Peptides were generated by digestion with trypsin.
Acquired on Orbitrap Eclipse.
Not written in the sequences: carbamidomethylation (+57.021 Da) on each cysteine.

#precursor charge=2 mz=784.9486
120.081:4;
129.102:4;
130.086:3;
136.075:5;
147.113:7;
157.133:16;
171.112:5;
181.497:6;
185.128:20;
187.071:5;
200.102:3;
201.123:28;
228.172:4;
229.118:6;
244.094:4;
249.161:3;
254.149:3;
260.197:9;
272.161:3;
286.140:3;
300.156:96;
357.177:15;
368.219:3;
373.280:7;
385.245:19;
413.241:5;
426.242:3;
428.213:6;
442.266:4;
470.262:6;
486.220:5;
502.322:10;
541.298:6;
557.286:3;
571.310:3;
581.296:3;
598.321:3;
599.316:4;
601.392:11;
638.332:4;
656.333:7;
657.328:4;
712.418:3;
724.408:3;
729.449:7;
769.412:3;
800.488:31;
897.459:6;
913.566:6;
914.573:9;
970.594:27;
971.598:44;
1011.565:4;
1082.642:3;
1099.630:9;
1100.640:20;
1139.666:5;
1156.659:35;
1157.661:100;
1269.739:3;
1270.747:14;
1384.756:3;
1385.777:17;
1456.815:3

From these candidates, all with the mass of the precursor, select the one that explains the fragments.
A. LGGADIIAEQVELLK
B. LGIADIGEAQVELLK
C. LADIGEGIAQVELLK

Best fit: C

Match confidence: almost certain, 99%
Marked peaks:
mz,ion
129.10,y1-18
130.09,y1-17
147.11,y1
157.13,a2
171.11,internal-IG
185.13,b2
187.07,internal-AD
200.10,internal-AQ
201.12,internal-DI-28
229.12,internal-DI
244.09,internal-GEG
260.20,y2
272.16,a3
286.14,internal-DIG
300.16,b3
357.18,internal-QVE
373.28,y3
385.25,a4
413.24,b4
428.21,internal-AQVE
442.27,a5
470.26,b5
502.32,y4
581.30,b6-18
601.39,y5
656.33,b7
712.42,y6-17
729.45,y6
769.41,b8
800.49,y7
913.57,y8
970.59,y9
1099.63,y10
1156.66,y11
1269.74,y12
1384.76,y13